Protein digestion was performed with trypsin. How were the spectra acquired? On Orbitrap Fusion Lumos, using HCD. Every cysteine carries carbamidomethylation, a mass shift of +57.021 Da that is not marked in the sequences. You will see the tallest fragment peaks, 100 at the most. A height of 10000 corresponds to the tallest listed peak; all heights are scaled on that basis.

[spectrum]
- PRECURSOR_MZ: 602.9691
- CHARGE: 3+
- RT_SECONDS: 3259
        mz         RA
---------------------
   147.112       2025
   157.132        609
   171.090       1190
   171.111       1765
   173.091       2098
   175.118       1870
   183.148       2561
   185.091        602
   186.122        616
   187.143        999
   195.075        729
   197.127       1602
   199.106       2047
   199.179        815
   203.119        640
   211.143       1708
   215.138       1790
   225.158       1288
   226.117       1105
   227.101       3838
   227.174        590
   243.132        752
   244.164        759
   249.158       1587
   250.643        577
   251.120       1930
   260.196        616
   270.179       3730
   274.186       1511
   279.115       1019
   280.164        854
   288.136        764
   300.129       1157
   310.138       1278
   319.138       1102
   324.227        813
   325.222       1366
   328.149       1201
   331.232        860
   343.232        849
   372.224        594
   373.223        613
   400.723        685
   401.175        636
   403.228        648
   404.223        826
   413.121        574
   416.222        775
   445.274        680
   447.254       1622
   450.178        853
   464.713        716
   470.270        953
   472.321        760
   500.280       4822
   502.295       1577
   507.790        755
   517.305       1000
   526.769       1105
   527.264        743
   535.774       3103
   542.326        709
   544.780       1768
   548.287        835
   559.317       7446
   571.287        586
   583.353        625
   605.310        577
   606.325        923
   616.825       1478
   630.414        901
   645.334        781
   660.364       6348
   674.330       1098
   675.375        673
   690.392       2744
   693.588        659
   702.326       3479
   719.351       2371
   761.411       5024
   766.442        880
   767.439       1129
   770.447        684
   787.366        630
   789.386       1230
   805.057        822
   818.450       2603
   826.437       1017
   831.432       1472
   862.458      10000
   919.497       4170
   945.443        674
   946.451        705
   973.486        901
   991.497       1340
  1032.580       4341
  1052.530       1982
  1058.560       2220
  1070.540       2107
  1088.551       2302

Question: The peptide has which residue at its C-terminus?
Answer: Lysine, written K.

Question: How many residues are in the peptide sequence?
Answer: It has 18 residues.

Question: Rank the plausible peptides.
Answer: IGVMFGNPETTTGGNALK [secure, 99%]

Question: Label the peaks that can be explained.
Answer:
  147.11 y1
  171.11 b2
  260.20 y2
  270.18 b3
  280.16 y6++
  288.14 int GVM
  300.13 int GGNA
  310.14 int PET-H2O
  319.14 int FGN
  328.15 int PET
  331.23 y3
  445.27 y4
  450.18 int MFGN
  502.30 y5
  535.77 y11-H2O++
  544.78 y11++
  548.29 b5
  559.32 y6
  605.31 b6
  660.36 y7
  702.33 b7-NH3
  719.35 b7
  761.41 y8
  862.46 y9
  945.44 b9
  946.45 b9 13C
  973.49 y10-H2O
  991.50 y10
  1070.54 y11-H2O
  1088.55 y11

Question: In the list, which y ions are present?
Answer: y1, y2, y3, y4, y5, y6, y7, y8, y9, y10 and y11.

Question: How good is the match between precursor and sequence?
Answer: Theoretical m/z 602.9733; mass error -7.0 ppm.

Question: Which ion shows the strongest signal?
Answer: The peak at m/z 862.458 belongs to y9, i.e. the last 9 residues (TTTGGNALK), charge 1+.